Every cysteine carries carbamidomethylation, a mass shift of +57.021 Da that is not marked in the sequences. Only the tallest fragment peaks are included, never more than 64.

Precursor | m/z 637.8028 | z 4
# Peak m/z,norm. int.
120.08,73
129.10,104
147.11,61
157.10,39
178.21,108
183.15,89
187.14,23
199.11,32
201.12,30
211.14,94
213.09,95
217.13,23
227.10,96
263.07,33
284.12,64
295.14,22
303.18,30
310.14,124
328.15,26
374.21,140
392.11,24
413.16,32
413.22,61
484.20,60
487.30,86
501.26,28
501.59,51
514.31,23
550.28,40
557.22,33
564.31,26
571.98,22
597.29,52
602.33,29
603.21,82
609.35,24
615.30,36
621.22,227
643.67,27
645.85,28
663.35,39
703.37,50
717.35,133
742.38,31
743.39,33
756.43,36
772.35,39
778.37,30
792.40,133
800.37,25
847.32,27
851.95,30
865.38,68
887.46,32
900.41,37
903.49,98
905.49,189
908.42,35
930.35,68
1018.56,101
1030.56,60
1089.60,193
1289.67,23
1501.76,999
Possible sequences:
1. M[Oxidation]DETGAPETVPDAEALLELHHEK - 0.99
Modified residues: oxidation on M1
Theoretical neutral mass: 2547.1799 Da
Precursor mass error: +0.9 ppm
Share of listed intensity explained: 65%
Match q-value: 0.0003
Protein: Spectrin beta chain, non-erythrocytic 1 isoform X1 (LOC113507246, A0A7E5WZP3)
Protein positions: 2623-2645
Precursor neutral mass: 2547.182 Da
Order taken from the database: M1-D2, T4-A6, P7-E8, T9-V10, P11-D12, A13-E14, H21-E22
Peak assignments:
y13 1501.76
b6 621.22
y9 1089.60
y7 905.49
y6 792.40
int PET-H2O 310.14
y1-H2O 129.10
y8 1018.56
int PE 227.10
int PD 213.09
b6-H2O 603.21
b9-H2O 930.35
int PDA 284.12
y1 147.11
y3 413.22
int PDAEA 484.20
int PDAEAL 597.29
y4 550.28
y5 663.35
b2 263.07
b6-CH4SO 557.22
int PDAE 413.16
int PE-CO 199.11
y13-H2O++ 742.38
int TV 201.12
y13+++ 501.26
b8 847.32
int PET 328.15
b3 392.11
y11 1289.67

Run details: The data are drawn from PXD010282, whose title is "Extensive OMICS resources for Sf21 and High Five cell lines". Species listed for the study: Spodoptera frugiperda and Trichoplusia ni. Sample details: strain: High Five; material: cells; extract: tryptic peptides, high pH reversed-phase prefractionated; method: MaxQuant Andromeda peak list, HCD FTMS. Proteolysis: trypsin. Where isotope peaks gave a fragment's charge, it was converted to its singly charged m/z.